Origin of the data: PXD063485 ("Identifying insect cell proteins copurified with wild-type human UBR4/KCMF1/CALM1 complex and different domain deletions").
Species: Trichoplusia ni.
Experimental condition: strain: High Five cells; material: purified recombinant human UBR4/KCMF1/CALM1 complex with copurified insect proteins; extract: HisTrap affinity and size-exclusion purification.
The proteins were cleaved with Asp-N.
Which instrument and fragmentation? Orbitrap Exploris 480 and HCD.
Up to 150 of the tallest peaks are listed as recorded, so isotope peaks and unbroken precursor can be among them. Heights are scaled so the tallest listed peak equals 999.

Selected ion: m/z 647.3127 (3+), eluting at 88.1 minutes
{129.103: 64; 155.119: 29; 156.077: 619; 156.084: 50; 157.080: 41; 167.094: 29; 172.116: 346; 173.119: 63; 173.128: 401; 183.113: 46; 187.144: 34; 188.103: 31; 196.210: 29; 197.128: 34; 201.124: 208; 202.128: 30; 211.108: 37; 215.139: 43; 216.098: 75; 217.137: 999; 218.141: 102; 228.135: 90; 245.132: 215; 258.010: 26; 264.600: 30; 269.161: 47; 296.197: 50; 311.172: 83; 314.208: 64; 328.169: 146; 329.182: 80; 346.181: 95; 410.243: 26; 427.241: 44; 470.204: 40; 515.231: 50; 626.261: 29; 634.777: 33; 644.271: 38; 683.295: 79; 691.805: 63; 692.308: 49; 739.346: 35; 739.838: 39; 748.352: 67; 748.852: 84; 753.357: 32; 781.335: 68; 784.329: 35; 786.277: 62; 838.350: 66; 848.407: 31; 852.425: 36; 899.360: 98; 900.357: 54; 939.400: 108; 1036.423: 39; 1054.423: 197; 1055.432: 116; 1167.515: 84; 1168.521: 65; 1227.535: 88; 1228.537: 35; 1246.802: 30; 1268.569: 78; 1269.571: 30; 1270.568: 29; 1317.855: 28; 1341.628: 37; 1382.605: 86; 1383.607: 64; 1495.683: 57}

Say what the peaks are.
mz,ion
156.08,y1
157.08,y1 M+1
173.13,int TV-CO
183.11,int TV-H2O
187.14,int IT-CO
188.10,int NT-CO
197.13,int IT-H2O
201.12,int TV
202.13,int TV M+1
215.14,int IT
216.10,int NT
217.14,a2
218.14,a2 M+1
228.14,int LN
245.13,b2
269.16,y2
296.20,int ITV-H2O
311.17,int LNT-H2O
314.21,int ITV
328.17,b3-H2O
329.18,int LNT
346.18,b3
427.24,b4-H2O
470.20,y8²⁺
515.23,y4
626.26,y5-H2O
634.78,y11²⁺
644.27,y5
683.30,y12-NH3²⁺
691.81,y12²⁺
692.31,y12²⁺ M+1
739.35,y13-H2O²⁺
739.84,y13-NH3²⁺
748.35,y13²⁺
748.85,y13²⁺ M+1
781.34,y6
838.35,y7
848.41,y15²⁺
939.40,y8
1036.42,y9-H2O
1054.42,y9
1055.43,y9 M+1
1167.52,y10
1168.52,y10 M+1
1268.57,y11
1269.57,y11 M+1
1270.57,y11 M+2
1382.61,y12
1383.61,y12 M+1
1495.68,y13

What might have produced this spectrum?
MITVLNTIDTGHEDMIH, probability 99%